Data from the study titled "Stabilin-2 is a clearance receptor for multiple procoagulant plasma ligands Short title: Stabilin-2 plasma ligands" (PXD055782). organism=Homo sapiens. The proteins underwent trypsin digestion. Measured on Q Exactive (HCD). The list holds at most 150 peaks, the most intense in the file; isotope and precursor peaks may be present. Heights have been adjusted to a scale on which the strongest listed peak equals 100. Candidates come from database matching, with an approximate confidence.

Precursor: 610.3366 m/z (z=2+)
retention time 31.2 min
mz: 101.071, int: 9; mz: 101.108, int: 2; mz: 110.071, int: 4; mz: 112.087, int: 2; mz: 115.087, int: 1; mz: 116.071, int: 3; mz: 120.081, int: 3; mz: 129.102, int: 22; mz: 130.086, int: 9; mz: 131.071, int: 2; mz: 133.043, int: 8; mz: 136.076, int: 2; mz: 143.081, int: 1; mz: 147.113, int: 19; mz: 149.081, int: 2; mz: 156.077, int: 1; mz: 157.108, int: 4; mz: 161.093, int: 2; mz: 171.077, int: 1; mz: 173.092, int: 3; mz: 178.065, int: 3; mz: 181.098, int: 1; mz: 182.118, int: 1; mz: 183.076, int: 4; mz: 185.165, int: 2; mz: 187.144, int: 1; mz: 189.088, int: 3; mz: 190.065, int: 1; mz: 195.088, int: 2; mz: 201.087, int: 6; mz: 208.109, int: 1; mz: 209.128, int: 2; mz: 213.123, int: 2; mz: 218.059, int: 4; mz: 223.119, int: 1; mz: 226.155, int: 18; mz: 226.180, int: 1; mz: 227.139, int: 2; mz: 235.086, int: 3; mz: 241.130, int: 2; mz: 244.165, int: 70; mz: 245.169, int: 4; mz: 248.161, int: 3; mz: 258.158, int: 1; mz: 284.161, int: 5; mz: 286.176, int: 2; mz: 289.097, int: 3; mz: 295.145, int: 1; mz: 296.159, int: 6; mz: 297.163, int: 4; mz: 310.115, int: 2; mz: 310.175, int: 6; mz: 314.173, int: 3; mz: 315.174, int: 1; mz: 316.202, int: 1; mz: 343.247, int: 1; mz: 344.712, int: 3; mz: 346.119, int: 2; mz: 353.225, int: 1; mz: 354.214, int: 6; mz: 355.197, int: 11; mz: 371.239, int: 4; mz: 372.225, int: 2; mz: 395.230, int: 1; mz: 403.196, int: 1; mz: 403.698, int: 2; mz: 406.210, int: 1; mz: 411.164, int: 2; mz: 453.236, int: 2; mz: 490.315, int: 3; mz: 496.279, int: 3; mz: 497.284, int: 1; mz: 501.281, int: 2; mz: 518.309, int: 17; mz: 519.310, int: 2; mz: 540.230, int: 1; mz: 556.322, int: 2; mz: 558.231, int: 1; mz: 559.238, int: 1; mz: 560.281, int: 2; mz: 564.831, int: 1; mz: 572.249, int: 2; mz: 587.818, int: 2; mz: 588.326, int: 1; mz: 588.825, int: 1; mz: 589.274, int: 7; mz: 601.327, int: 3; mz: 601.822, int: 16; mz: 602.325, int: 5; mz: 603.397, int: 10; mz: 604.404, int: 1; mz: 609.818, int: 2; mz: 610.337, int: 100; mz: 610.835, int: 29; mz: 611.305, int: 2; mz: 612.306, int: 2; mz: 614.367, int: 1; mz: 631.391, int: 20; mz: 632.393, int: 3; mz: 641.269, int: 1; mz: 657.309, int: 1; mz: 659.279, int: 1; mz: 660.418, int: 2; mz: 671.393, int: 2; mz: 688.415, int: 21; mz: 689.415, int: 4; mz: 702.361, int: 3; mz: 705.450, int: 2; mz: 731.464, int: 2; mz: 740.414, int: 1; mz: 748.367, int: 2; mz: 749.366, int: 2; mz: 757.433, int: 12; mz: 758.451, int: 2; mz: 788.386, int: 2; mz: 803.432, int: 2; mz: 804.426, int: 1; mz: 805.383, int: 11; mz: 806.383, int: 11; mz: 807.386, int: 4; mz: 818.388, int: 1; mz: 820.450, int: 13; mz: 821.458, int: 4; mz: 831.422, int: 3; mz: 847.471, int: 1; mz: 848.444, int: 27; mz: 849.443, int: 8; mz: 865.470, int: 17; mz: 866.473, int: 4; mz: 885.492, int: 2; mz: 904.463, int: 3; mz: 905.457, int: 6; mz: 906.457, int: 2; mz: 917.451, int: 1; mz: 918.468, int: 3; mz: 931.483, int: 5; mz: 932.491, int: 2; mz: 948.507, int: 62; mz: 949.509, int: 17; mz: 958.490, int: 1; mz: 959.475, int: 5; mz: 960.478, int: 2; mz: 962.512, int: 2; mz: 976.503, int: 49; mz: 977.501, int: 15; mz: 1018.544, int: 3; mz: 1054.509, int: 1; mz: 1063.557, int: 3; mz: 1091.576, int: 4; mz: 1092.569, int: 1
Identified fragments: 147.113 = y1, 244.165 = y2, 372.225 = y3, 589.274 = y5, 295.145 = y5++, 702.361 = y6, 962.512 = y8, 1063.557 = y9, 258.158 = b2, 371.239 = b3, 518.309 = b4, 631.391 = b5, 316.202 = b5++, 688.415 = b6, 344.712 = b6++, 848.444 = b7, 976.503 = b8, 129.102 = y1-H2O, 130.086 = y1-NH3, 226.155 = y2-H2O, 227.139 = y2-NH3, 355.197 = y3-NH3, 572.249 = y5-NH3, 241.130 = b2-NH3, 353.225 = b3-H2O, 354.214 = b3-NH3, 501.281 = b4-NH3, 614.367 = b5-NH3, 671.393 = b6-NH3, 831.422 = b7-NH3, 958.490 = b8-H2O, 959.475 = b8-NH3, 343.247 = a3, 490.315 = a4, 603.397 = a5, 660.418 = a6, 820.450 = a7, 948.507 = a8, 601.327 = p-H2O++, 601.822 = p-NH3++, 610.337 = p++, 190.065 = internal GC[Carbamidomethyl]-CO, 218.059 = internal GC[Carbamidomethyl], 289.097 = internal C[Carbamidomethyl]Q, 346.119 = internal GC[Carbamidomethyl]Q, 101.071 = imm Q, 101.108 = imm K, 112.087 = imm R-NH3, 120.081 = imm F, 133.043 = imm C(cam), 245.169 = y2 iso1, 519.310 = b4 iso1, 602.325 = p-NH3++ iso1, 604.404 = a5 iso1, 610.835 = p++ iso1, 632.393 = b5 iso1, 689.415 = b6 iso1, 821.458 = a7 iso1, 849.443 = b7 iso1, 949.509 = a8 iso1, 960.478 = b8-NH3 iso1, 977.501 = b8 iso1
Putative peptide: RTLFIGC[Carbamidomethyl]QPK, probability 0.99
Modifications: carbamidomethylation on C7
Formula: C54H90N16O14S
Calculated monoisotopic mass: 1218.6543 Da
Matched intensity: 74%
Bonds covered: 9 of 9
Source protein: Stabilin-2 (STAB2, Q8WWQ8)
Location: 1317-1326